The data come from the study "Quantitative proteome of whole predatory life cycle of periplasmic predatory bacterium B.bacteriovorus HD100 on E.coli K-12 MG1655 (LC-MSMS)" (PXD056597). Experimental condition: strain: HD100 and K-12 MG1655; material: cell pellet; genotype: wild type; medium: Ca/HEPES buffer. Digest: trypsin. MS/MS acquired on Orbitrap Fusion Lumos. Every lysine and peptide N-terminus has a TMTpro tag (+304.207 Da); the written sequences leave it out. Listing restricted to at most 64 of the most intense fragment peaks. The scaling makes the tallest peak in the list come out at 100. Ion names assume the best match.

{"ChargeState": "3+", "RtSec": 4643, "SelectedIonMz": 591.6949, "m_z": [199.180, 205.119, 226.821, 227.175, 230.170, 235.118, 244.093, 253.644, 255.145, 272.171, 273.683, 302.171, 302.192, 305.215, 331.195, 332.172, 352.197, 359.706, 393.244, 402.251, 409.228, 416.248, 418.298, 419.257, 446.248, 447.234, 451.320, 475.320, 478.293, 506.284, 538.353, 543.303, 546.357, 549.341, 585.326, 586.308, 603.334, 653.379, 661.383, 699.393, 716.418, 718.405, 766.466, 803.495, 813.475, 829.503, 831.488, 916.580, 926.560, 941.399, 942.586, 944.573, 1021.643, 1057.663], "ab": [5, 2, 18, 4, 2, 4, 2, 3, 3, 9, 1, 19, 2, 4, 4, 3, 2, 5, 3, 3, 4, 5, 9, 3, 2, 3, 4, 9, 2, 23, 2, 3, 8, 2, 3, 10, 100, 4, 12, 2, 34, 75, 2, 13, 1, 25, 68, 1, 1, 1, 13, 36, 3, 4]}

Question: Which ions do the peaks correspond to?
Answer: 199.18 [IL-CO internal]; 205.12 [y(3)(2+)]; 227.18 [IL internal]; 235.12 [PH internal]; 244.09 [GAD internal]; 253.64 [y(4)(2+)]; 255.15 [y(2)-NH3]; 272.17 [y(2)]; 302.17 [y(5)(2+)]; 305.22 [intact tag]; 332.17 [PPH internal]; 409.23 [y(3)]; 418.30 [b(1)]; 475.32 [b(2)]; 506.28 [y(4)]; 546.36 [b(3)]; 586.31 [y(5)-NH3]; 603.33 [y(5)]; 661.38 [b(4)]; 699.39 [y(6)-NH3]; 716.42 [y(6)]; 718.41 [b(5)]; 803.50 [a(6)]; 813.48 [b(6)-H2O]; 829.50 [y(7)]; 831.49 [b(6)]; 916.58 [a(7)]; 926.56 [b(7)-H2O]; 942.59 [y(8)]; 944.57 [b(7)]; 1057.66 [b(8)]

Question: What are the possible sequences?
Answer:
#1 LGADGILILPPHPR - 99%